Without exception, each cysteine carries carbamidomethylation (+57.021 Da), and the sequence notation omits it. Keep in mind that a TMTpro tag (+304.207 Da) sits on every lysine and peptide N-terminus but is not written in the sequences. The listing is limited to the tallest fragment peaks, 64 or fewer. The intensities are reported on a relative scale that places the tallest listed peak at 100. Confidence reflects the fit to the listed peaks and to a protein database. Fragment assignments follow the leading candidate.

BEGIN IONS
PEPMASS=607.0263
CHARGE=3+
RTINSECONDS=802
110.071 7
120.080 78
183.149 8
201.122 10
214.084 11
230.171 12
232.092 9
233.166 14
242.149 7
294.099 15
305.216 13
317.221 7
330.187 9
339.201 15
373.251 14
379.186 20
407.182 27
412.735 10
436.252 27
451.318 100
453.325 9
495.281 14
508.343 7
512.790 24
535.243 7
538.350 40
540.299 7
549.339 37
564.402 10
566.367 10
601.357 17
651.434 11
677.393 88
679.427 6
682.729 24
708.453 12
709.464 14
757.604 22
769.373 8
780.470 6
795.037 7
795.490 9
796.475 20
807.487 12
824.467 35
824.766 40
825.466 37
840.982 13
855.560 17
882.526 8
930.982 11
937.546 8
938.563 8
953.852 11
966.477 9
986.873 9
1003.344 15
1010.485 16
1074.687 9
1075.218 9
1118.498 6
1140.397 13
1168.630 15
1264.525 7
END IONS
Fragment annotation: 120.08 [Imm-F], 201.12 [int(IS)], 232.09 [int(SSG)], 242.15 [int(LQ)], 305.22 [intact tag], 317.22 [y3-H2O(2+)], 436.25 [b1], 451.32 [y1], 538.35 [y2], 549.34 [b2], 601.36 [parent-NH3(3+)], 651.43 [y3], 677.39 [b3], 708.45 [y4], 795.49 [y5], 824.47 [b4], 825.47 [b4 13C], 882.53 [y6], 937.55 [b5], 1168.63 [b8]
Candidate sequences:
* MLQFISSGLSK 99%
PTMs: only the fixed ones
Chemical formula: C70[13C]14H141N15[15N]4O22S
Precursor mass error: +0.0 ppm
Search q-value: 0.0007
From protein: Aconitate hydratase, mitochondrial (ACO2, Q99798)
Location: 107-117
Organism: Homo sapiens
Precursor neutral mass: 1818.057 Da
Cleavage: one end was not made by the enzyme
Residues the ladder does not order: none

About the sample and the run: In terms of species, the sample is from Homo sapiens. Conditions of this sample: run type: fraction series; material: spinal cord tissue; extract: high-pH reversed-phase peptide fraction; fraction: 58. The proteins had been digested by trypsin. Tandem mass spectra were obtained on Orbitrap Astral by means of HCD fragmentation.